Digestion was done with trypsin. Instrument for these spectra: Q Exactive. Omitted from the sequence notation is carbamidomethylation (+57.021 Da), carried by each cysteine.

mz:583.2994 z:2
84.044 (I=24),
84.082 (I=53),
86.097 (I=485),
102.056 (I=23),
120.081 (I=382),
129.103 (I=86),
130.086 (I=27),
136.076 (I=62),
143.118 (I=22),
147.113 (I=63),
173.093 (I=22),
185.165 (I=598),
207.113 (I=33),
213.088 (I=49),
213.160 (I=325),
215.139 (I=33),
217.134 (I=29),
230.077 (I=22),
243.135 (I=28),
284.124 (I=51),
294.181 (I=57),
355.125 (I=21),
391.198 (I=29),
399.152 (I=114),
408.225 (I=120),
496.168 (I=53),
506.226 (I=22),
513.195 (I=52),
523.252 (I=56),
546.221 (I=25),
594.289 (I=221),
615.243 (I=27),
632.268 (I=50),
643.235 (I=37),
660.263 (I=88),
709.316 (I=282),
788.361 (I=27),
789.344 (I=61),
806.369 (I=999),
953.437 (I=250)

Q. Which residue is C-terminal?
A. Lysine, K.

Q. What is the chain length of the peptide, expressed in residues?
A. 10 residues.

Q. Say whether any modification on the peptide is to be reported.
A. None.

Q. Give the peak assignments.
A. 147.113: y1, 294.181: y2, 408.225: y3, 523.252: y4, 594.289: y5, 709.316: y6, 806.369: y7, 953.437: y8, 213.160: b2, 129.103: y1-H2O, 130.086: y1-NH3, 391.198: y3-NH3, 506.226: y4-NH3, 788.361: y7-H2O, 789.344: y7-NH3, 185.165: a2, 213.088: int. PD, 230.077: int. DN, 284.124: int. PDA, 399.152: int. PDAD, 513.195: int. PDADN, 660.263: int. PDADNF, 84.082: imm(K-NH3), 86.097: imm(L/I), 120.081: imm(F)

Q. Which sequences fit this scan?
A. VIFPDADNFK, probability 0.99

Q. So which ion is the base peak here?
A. m/z 806.369 is assigned as y7, that is, the last 7 residues (PDADNFK), charge 1+.